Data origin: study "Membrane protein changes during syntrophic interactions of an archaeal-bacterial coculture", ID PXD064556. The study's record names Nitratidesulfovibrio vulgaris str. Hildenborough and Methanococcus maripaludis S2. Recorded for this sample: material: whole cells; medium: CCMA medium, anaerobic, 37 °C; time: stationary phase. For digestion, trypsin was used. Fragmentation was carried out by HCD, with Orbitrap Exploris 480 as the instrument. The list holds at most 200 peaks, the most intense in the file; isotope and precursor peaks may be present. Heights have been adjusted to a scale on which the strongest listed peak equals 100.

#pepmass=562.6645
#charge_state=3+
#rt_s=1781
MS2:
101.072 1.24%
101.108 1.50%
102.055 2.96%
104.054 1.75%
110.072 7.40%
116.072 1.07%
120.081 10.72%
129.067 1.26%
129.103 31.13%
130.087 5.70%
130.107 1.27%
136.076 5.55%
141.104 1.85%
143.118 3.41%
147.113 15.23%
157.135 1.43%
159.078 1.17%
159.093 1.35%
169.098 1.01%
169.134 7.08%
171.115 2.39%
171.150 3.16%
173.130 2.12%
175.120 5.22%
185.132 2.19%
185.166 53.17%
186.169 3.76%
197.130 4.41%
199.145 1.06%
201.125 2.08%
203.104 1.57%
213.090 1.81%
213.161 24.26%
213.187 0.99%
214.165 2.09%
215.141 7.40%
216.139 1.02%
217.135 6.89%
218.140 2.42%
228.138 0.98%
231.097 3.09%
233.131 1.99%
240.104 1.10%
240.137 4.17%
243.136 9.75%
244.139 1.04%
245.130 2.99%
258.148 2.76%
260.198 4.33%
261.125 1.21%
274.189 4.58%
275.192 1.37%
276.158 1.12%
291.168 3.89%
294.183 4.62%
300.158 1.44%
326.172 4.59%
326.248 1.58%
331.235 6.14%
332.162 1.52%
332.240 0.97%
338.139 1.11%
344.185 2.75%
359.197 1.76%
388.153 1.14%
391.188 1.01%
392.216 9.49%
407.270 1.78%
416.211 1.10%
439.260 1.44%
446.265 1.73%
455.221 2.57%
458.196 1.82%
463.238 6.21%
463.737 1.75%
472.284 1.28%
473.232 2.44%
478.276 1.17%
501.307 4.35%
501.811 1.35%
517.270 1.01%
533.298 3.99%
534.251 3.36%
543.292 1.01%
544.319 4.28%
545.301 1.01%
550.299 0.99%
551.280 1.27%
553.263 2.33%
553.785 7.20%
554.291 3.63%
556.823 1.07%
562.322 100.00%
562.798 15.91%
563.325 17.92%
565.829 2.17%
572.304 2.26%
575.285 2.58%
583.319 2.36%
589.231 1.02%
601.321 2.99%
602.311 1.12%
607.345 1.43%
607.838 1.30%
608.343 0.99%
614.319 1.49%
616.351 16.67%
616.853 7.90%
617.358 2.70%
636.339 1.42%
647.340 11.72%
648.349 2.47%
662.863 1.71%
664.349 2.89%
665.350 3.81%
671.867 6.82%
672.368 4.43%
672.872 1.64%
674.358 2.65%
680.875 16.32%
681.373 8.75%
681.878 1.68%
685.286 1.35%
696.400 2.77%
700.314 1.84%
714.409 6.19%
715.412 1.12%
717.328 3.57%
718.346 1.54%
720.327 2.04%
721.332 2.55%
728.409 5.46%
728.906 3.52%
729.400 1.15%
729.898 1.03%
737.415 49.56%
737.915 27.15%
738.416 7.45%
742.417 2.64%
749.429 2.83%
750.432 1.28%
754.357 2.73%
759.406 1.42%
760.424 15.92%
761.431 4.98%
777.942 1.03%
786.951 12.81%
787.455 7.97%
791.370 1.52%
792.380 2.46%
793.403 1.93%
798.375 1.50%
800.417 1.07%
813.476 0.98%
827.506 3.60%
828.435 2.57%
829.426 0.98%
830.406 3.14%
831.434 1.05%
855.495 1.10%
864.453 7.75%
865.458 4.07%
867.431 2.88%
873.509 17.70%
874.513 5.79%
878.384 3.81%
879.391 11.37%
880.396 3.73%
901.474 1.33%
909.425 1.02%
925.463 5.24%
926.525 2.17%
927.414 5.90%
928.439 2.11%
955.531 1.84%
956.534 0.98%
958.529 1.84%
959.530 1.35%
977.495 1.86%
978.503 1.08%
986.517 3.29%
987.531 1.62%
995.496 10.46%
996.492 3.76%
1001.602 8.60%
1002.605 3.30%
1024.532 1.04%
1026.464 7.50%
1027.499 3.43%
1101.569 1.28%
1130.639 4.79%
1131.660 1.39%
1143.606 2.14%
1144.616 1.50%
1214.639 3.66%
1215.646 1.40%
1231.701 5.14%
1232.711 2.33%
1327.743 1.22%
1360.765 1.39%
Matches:
1. IVLETEKLLNSDALK (confidence 99%)
Intensity explained: 50% | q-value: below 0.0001 | Precursor neutral mass: 1684.972 Da | Order not shown by the fragments: none
Matched peaks: 101.11: imm K | 102.06: imm E | 129.10: y1-H2O | 130.09: y1-NH3 | 130.11: y1-H2O 13C | 147.11: y1 | 185.17: a2 | 186.17: a2 13C | 203.10: internal ET-CO | 213.09: internal ET-H2O | 213.16: b2 | 214.17: b2 13C | 215.14: internal LE-CO | 231.10: internal ET | 243.14: internal LE | 244.14: internal LE 13C | 258.15: y5-H2O²⁺ | 260.20: y2 | 300.16: internal DAL | 326.17: internal LET-H2O | 326.25: b3 | 331.24: y3 | 332.24: y3 13C | 344.19: internal LET | 359.20: internal TEK | 446.27: y4 | 501.31: y9²⁺ | 501.81: y9²⁺ 13C | 533.30: y5 | 556.82: y10-H2O²⁺ | 565.83: y10²⁺ | 607.35: y11-H2O²⁺ | 607.84: y11-NH3²⁺ | 608.34: y11-NH3²⁺ 13C | 616.35: y11²⁺ | 616.85: y11²⁺ 13C | 617.36: y11²⁺ 13C2 | 647.34: y6 | 648.35: y6 13C | 671.87: y12-H2O²⁺ | 672.37: y12-H2O²⁺ 13C | 672.87: y12-H2O²⁺ 13C2 | 680.88: y12²⁺ | 681.37: y12²⁺ 13C | 681.88: y12²⁺ 13C2 | 728.41: y13-H2O²⁺ | 728.91: y13-H2O²⁺ 13C | 737.42: y13²⁺ | 737.92: y13²⁺ 13C | 738.42: y13²⁺ 13C2 | 742.42: y7-H2O | 760.42: y7 | 761.43: y7 13C | 777.94: y14-H2O²⁺ | 786.95: y14²⁺ | 787.46: y14²⁺ 13C | 813.48: b7 | 855.50: y8-H2O | 873.51: y8 | 874.51: y8 13C | 1001.60: y9 | 1002.61: y9 13C | 1130.64: y10 | 1231.70: y11 | 1232.71: y11 13C